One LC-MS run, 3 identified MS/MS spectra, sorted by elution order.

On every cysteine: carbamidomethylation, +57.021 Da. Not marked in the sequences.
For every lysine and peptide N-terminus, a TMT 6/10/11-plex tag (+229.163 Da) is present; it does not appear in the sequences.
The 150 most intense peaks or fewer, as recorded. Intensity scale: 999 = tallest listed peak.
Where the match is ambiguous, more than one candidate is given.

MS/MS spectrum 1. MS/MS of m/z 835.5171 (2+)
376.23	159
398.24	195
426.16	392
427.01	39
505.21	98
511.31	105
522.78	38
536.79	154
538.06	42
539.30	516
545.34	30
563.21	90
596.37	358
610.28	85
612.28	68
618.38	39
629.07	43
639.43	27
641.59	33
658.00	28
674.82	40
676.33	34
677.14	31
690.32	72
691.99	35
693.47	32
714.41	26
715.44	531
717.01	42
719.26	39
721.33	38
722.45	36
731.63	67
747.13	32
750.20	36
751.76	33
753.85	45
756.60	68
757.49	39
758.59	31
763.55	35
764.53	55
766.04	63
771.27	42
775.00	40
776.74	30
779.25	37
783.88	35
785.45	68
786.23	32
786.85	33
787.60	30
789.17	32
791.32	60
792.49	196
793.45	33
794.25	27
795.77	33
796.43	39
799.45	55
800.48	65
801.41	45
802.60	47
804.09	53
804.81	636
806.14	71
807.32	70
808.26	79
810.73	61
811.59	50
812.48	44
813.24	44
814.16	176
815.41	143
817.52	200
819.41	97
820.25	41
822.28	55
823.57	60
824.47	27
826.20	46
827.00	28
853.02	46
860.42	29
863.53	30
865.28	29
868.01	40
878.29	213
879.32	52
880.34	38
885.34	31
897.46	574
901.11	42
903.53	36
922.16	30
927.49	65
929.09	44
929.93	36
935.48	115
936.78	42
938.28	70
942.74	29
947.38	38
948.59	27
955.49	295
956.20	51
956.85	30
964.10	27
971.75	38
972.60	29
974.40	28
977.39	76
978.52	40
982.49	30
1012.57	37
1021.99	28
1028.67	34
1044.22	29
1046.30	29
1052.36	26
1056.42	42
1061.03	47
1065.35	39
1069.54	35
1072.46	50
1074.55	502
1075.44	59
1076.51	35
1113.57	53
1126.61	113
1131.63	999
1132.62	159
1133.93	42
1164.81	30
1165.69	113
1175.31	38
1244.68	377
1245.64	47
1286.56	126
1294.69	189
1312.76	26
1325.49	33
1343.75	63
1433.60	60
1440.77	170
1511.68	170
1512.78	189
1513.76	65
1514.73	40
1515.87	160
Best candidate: PVIGPVYPLEK
Estimated confidence: near certain
Other contenders: none found
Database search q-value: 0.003
Fragment matches: 376.23: y1+, 398.24: a2+, 426.16: b2+, 427.01: b2+ isotope, 505.21: y2+, 511.31: a3+, 539.30: b3+, 596.37: b4+, 618.38: y3+, 693.47: b5+, 715.44: y4+, 792.49: b6+, 793.45: b6+ isotope, 860.42: y5-H2O+, 955.49: b7+, 1074.55: y7+, 1075.44: y7+ isotope, 1113.57: y8-H2O+, 1131.63: y8+, 1132.62: y8+ isotope, 1165.69: b9+, 1244.68: y9+, 1245.64: y9+ isotope, 1294.69: b10+, 1343.75: y10+

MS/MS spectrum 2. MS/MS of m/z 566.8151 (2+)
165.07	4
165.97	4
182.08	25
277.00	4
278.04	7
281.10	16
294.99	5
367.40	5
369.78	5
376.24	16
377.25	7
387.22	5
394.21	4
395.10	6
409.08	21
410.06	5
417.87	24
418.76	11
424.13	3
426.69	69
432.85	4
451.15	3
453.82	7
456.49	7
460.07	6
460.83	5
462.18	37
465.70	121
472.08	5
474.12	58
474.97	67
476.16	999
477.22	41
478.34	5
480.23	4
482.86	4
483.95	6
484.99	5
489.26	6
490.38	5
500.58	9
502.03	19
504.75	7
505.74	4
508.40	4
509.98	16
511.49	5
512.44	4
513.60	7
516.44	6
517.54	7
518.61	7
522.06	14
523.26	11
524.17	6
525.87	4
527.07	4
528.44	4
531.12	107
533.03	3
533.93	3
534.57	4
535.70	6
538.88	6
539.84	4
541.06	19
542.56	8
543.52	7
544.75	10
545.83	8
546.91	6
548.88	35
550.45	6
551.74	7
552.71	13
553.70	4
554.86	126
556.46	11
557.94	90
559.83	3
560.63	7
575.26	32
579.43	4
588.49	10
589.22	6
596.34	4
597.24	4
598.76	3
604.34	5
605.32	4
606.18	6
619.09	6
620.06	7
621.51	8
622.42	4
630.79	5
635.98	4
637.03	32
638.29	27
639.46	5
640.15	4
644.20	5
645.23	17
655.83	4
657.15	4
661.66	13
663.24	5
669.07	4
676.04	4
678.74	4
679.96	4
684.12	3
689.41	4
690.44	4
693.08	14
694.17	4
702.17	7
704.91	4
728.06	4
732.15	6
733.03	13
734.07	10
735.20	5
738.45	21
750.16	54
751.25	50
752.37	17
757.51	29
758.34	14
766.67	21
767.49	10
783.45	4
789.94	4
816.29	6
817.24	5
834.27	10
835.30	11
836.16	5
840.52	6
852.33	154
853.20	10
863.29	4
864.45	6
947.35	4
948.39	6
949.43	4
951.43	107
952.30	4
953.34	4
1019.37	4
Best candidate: FVVYNVY
Estimated confidence: very likely
Other contenders: none found
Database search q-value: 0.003
Fragment matches: 182.08: y1+, 476.16: b2+, 477.22: b2+ isotope, 557.94: precursor-H2O++, 575.26: b3+, 738.45: b4+, 852.33: b5+, 853.20: b5+ isotope, 951.43: b6+, 952.30: b6+ isotope

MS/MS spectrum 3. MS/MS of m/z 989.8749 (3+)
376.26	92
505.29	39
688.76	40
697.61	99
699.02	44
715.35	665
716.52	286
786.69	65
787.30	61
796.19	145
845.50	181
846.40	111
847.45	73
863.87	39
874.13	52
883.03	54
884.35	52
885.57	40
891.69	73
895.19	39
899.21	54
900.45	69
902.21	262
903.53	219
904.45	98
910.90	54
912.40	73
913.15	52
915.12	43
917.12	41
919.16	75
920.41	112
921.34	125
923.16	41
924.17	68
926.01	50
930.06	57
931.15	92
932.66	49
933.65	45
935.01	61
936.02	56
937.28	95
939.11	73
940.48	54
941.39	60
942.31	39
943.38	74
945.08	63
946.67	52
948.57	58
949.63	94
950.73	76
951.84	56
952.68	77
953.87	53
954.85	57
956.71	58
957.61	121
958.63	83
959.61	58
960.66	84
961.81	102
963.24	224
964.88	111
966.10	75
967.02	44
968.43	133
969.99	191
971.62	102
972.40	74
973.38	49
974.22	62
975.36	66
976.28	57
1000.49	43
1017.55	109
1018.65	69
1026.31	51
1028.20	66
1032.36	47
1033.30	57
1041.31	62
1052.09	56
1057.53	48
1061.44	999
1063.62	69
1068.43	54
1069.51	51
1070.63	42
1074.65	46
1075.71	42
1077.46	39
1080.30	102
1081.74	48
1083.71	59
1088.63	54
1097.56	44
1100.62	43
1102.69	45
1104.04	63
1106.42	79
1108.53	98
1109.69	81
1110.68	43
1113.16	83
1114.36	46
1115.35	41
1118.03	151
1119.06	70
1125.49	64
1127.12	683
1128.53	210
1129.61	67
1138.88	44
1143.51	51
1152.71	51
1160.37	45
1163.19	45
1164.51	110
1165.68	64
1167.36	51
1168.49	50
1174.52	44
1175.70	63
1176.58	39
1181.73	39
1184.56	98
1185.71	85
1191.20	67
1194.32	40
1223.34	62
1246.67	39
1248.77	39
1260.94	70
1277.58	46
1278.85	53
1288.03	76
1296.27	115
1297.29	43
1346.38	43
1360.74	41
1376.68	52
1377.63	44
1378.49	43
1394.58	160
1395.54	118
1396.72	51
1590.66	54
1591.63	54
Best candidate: GYYEQTGVGPLPVVLFNGMPLEK picked at isotope +1
Estimated confidence: near certain
Other contenders: none found
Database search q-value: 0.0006
Fragment matches: 376.26: y1+, 505.29: y2+, 715.35: y4+, 716.52: y4+ isotope, 796.19: b13++, 845.50: b14++, 902.21: b15++, 903.53: y6+, 904.45: y6+ isotope, 920.41: y15++, 969.99: y16++, 971.62: b6+, 1017.55: y7+, 1018.65: y7+ isotope, 1061.44: b18++, 1113.16: y19++, 1164.51: y8+, 1165.68: y8+ isotope, 1184.56: b9+, 1185.71: b9+ isotope, 1277.58: y9+, 1296.27: b22++, 1394.58: b11+, 1395.54: b11+ isotope, 1590.66: b13+, 1591.63: b13+ isotope

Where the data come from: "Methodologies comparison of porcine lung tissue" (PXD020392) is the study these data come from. The sample was obtained from Sus scrofa domesticus. Lung proteins extracted by boiling in SDS/NP-40 lysis buffer, BCA and in-gel quantitation, TMT 11-plex labelling, peptide fractionation, Orbitrap LC-MS with MS2, SPS-MS3 or RTS-MS3 acquisition. The sample: material: lung tissue; tmt mix: control and hydrogen sulfide inhalation lung samples; fraction: fraction 4. Peptides were produced with trypsin as the protease. Instrument: Orbitrap Fusion Lumos (fragmentation by CID). Expect fragment mass errors of up to 0.5 m/z.